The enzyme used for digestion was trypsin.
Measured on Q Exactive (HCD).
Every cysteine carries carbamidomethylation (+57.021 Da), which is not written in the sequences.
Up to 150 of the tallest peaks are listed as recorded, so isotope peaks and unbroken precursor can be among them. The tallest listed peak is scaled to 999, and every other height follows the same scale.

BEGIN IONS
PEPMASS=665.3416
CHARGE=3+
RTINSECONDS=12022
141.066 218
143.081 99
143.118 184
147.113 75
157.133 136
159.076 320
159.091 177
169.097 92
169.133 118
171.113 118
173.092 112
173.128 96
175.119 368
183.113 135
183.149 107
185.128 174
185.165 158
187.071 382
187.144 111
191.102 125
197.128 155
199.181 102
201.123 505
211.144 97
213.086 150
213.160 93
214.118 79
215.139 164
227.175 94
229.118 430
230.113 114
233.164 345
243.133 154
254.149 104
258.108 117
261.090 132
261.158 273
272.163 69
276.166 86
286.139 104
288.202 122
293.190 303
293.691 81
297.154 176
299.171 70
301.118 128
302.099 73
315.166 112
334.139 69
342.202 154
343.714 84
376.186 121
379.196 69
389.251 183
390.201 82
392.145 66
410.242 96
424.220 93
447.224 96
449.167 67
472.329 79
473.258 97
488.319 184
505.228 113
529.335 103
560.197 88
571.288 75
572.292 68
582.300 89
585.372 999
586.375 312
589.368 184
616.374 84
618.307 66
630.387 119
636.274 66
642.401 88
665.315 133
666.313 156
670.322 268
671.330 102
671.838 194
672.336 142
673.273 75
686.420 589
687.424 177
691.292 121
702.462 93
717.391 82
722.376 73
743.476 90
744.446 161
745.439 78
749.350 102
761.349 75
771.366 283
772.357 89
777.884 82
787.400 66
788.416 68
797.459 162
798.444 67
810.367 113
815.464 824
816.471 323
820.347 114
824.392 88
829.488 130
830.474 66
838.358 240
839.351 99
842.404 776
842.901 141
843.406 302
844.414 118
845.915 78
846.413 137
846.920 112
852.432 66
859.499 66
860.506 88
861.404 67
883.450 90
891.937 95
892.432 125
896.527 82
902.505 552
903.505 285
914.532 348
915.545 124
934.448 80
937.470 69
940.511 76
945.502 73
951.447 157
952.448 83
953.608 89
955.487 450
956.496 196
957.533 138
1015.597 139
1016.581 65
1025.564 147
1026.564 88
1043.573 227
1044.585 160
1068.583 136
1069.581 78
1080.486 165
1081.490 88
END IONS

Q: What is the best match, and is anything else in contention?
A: FLEDEGFIEVETPVLTR (confident, 99%)

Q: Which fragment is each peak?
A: y5 = 585.372, y7 = 815.464, y6 = 686.420, y1 = 175.119, y8 = 914.532, a2 = 233.164, y7 isotope = 816.471, y5 isotope = 586.375, y5++ = 293.190, b2 = 261.158, b7 = 838.358, y9 = 1043.573, y4 = 488.319, y3 = 389.251, y6 isotope = 687.424, b9 = 1080.486, y7-H2O = 797.459, y9 isotope = 1044.585, b8 = 951.447, internal-IEV = 342.202, y9-H2O = 1025.564, b6 = 691.292, b7-H2O = 820.347, a7 = 810.367, b4 = 505.228, internal-EGFI = 447.224, b9 isotope = 1081.490, y9-H2O isotope = 1026.564, y2 = 276.166, y6++ = 343.714, b8 isotope = 952.448, b3 = 390.201, y8-H2O = 896.527, y5++ isotope = 293.691, internal-DEG = 302.099, internal-EGF = 334.139, internal-DEGF = 449.167

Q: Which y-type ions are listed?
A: y1, y2, y3, y4, y5, y6, y7, y8 and y9.

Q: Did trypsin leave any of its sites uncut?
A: Zero.

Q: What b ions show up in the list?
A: b2, b3, b4, b6, b7, b8 and b9.